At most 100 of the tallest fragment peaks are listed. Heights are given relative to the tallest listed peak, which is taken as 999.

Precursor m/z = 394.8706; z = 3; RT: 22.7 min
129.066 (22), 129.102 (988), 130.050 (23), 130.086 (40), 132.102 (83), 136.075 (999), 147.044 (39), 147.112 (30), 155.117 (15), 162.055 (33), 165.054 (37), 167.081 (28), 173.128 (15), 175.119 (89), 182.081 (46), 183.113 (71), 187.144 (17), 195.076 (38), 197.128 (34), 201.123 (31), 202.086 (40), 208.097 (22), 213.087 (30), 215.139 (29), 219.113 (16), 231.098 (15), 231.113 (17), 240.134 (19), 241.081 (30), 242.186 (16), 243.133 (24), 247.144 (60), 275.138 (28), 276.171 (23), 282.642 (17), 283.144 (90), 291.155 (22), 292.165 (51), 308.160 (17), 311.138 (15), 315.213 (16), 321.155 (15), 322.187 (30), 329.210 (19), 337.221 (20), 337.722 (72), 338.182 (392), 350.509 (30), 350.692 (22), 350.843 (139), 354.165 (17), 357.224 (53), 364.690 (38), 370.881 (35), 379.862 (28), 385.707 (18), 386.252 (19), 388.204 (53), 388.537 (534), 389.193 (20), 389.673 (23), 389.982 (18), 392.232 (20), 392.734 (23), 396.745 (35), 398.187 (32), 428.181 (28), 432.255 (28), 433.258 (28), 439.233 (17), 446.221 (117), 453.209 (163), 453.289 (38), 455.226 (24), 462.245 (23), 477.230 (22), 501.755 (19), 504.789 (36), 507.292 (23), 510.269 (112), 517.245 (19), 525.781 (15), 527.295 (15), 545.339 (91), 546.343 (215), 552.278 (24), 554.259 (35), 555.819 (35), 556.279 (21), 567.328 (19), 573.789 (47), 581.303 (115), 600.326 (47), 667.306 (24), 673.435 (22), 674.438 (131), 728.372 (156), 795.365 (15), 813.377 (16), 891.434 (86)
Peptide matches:
  YKYFKDYR (very high)
Precursor mass error: +2.6 ppm; Cleavages seen: 7 of 7; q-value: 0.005; Protein's organism: Homo sapiens; Observed mass: 1181.590 Da
Explained peaks:
| m/z | ion |
|---|---|
| 136.08 | imm. Y |
| 175.12 | y1 |
| 219.11 | b3-H2O 2+ |
| 275.14 | b2-NH3 |
| 282.64 | y4-NH3 2+ |
| 291.16 | y4 2+ |
| 292.17 | b2 |
| 321.16 | y2-NH3 |
| 338.18 | y2 |
| 364.69 | y5 2+ |
| 389.19 | precursor-NH3 3+ |
| 439.23 | KYF internal |
| 446.22 | y6 2+ |
| 453.21 | y3 |
| 455.23 | b3 |
| 501.76 | y7-NH3 2+ |
| 510.27 | y7 2+ |
| 554.26 | YFKD internal |
| 567.33 | KYFK internal |
| 581.30 | y4 |
| 728.37 | y5 |
| 891.43 | y6 |

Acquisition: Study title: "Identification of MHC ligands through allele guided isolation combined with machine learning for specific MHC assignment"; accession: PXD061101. The origin of the sample is Homo sapiens. W6/32 immunoprecipitation of MHC class I from CHAPS lysates, TFA elution, split onto C18 Sep-Pak with 5/20/35/50% ACN or sequential elution, C18 desalting; nanoLC (EASY-nLC 1200, C18-AQ, 44 min) on Orbitrap Exploris 480 / Q Exactive, DDA. Recorded for this sample: strain: LP-1; material: cell line MHC class I immunopeptides; extract: 20% acetonitrile C18 elution. Take into account that no protease digestion was applied to these peptides. Fragmentation used: HCD.